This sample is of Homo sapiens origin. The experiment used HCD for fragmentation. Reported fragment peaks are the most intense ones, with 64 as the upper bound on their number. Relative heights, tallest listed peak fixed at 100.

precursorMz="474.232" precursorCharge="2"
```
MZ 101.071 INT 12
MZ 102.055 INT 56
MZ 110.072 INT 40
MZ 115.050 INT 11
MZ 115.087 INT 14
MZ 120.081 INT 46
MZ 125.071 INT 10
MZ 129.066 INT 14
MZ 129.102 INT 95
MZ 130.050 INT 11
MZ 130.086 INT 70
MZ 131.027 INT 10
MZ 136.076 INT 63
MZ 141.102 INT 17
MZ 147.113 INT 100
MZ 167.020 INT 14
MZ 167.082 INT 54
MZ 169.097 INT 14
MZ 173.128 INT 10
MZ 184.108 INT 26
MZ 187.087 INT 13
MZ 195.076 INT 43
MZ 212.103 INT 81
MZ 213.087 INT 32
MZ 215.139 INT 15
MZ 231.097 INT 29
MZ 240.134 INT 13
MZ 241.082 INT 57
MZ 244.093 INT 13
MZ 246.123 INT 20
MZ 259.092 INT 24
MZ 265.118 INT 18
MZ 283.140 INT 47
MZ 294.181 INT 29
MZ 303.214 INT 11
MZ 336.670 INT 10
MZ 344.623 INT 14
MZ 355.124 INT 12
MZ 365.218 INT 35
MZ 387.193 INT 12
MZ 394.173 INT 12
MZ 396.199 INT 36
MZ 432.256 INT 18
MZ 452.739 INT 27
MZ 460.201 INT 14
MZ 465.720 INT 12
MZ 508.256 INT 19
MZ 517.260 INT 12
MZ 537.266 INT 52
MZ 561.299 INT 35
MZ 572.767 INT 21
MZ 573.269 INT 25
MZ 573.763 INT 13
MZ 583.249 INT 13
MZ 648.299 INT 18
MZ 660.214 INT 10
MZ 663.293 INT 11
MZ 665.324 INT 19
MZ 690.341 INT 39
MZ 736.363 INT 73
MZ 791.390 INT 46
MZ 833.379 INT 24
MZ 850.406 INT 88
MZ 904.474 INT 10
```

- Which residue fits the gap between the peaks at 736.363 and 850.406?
  The step is 114.043; asparagine (N) has residue mass 114.043 and matches it.

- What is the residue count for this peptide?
  Peptide length = 9 residues.

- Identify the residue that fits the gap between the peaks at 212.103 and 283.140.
  The residue matching the gap of 71.037 is alanine (A), residue mass 71.037.

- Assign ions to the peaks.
  147.11 [y1], 294.18 [y2], 365.22 [y3], 537.27 [y5], 665.32 [y6], 736.36 [y7], 850.41 [y8], 212.10 [b2], 283.14 [b3], 583.25 [b6], 129.10 [y1-H2O], 130.09 [y1-NH3], 648.30 [y6-NH3], 833.38 [y8-NH3], 195.08 [b2-NH3], 394.17 [b4-NH3], 184.11 [a2], 465.72 [precursor-NH3²⁺], 244.09 [internal GDA], 101.07 [imm(Q)], 120.08 [imm(F)]

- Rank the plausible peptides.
  * PNAQGDAFK - confident, 99%

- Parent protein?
  U1 small nuclear ribonucleoprotein 70 kDa (SNRNP70, P08621), residues 95 to 103.

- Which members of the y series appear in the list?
  y1, y2, y3, y5, y6, y7 and y8.

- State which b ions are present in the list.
  b2, b3 and b6.

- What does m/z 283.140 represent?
  m/z 283.140 is b3: the first 3 residues (PNA), charge 1+.